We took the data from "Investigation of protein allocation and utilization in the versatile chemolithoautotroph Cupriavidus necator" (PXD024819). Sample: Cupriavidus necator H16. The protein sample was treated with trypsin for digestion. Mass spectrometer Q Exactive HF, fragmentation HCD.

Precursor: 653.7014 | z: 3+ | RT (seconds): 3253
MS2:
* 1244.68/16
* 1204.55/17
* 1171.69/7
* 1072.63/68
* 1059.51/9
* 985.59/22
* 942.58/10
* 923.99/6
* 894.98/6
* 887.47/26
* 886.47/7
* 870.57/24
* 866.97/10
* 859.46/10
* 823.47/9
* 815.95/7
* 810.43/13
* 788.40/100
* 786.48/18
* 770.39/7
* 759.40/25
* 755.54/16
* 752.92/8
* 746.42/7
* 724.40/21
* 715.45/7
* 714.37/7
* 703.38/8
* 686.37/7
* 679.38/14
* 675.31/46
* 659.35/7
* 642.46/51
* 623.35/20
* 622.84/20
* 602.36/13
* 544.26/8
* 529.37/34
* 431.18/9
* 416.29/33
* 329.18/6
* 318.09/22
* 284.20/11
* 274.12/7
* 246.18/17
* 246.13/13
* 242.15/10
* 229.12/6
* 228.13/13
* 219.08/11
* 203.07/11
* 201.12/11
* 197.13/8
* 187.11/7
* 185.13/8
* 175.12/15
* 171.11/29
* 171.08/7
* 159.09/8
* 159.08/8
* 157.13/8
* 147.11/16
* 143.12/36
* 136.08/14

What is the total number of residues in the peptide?
Its length is 19 residues.

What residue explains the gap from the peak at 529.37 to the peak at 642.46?
Taking the difference yields 113.09, in agreement with leucine or isoleucine (L/I), residue mass 113.08.

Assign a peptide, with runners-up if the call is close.
KVM[Oxidation]DAGGLVSDDIIIGLVK
Confidence: 0.99

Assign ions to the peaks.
{"147.11": "y1", "246.18": "y2", "416.29": "y4", "529.37": "y5", "642.46": "y6", "755.54": "y7", "870.57": "y8", "985.59": "y9", "1072.63": "y10", "1171.69": "y11", "675.31": "b7", "788.40": "b8", "887.47": "b9", "1204.55": "b12", "724.40": "b8-CH4SO", "770.39": "b8-H2O", "823.47": "b9-CH4SO", "143.12": "int(GL-CO)", "171.11": "int(GL)", "187.11": "int(VS)", "201.12": "int(DI-CO)", "203.07": "int(SD)", "228.13": "int(GGL)", "229.12": "int(DI)", "284.20": "int(IIG)", "318.09": "int(SDD)", "431.18": "int(SDDI)"}

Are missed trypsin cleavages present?
Count: 1. Location: after K1.